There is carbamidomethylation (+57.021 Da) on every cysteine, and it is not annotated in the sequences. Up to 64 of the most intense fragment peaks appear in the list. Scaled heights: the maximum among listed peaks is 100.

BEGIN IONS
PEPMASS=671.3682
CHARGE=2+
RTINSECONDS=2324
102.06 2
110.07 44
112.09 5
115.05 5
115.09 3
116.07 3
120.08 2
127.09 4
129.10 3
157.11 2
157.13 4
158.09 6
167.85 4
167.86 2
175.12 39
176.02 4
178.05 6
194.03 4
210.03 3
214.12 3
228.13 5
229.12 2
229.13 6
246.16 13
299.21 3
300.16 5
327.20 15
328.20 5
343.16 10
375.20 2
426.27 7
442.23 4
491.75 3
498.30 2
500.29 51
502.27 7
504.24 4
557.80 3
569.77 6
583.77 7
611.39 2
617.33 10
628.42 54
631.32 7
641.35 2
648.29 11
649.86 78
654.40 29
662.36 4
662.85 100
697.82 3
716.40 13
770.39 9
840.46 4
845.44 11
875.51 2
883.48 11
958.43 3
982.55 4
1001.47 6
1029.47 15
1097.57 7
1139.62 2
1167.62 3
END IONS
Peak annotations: 102.06 E immonium, 112.09 R-NH3 immonium, 115.05 b1, 157.11 y1-H2O, 158.09 y1-NH3, 175.12 y1, 228.13 b2, 229.12 internal LD, 229.13 y2-NH3, 246.16 y2, 343.16 b3, 442.23 b4, 498.30 internal VLRE, 500.29 y8++, 502.27 y4, 557.80 y9++, 631.32 y5, 662.36 precursor-H2O++, 662.85 precursor-NH3++, 770.39 y6-NH3, 840.46 b7, 883.48 y7-NH3, 982.55 y8-NH3, 1097.57 y9-NH3, 1139.62 a10, 1167.62 b10
ID: (+43.01)-ALDVLREQQAR
Conf.: 85%
Alternatives: anything else, 15%
Modifications: carbamylation on the N-terminus | Chemical formula: C55H96N20O19 | Calculated mass: 1340.7161 Da | Precursor error: +4.3 ppm | Share of listed intensity explained: 45% | Bond coverage: 8 of 10 | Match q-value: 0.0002 | From protein: Trigger factor (tig, A0A0S4KS71) | Protein positions: 145-155 | Order not shown by the fragments: L5-R6

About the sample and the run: The sample was sourced from Candidatus Nitrospira inopinata. Enzymatic digestion was performed using trypsin. Instrument = Q Exactive HF; fragmentation = HCD.